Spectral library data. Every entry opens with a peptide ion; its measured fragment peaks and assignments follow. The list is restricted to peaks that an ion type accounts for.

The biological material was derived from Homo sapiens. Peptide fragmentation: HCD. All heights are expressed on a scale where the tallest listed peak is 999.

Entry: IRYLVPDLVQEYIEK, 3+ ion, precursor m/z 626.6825
129.102: I = 132 [y1-H2O]
130.086: I = 54 [y1-NH3]
136.075: I = 178 [Imm-Y]
147.112: I = 100 [y1]
185.091: I = 38 [int(PD-CO)]
213.086: I = 312 [int(PD)]
228.133: I = 51 [int(VQ)]
253.165: I = 39 [b2-NH3]
258.108: I = 67 [int(QE)]
258.144: I = 109 [y2-H2O]
270.191: I = 40 [b2]
276.155: I = 133 [y2]
326.170: I = 161 [int(PDL)]
389.238: I = 103 [y3]
396.199: I = 97 [y6-H2O 2+]
421.170: I = 86 [int(QEY)]
425.237: I = 41 [int(LVPD)]
433.256: I = 37 [b3]
485.789: I = 57 [b8 2+]
518.342: I = 51 [a4]
546.339: I = 271 [b4]
552.302: I = 205 [y4]
617.318: I = 148 [y10 2+]
617.412: I = 236 [a5]
645.406: I = 785 [b5]
681.343: I = 244 [y5]
791.391: I = 112 [y6-H2O]
792.377: I = 328 [y6-NH3]
809.401: I = 661 [y6]
857.485: I = 999 [b7]
908.469: I = 267 [y7]
970.569: I = 596 [b8]
1021.551: I = 94 [y8]
1041.638: I = 46 [a9]
1069.637: I = 100 [b9]
1136.583: I = 62 [y9]
1233.629: I = 81 [y10]
Confidence: 0.99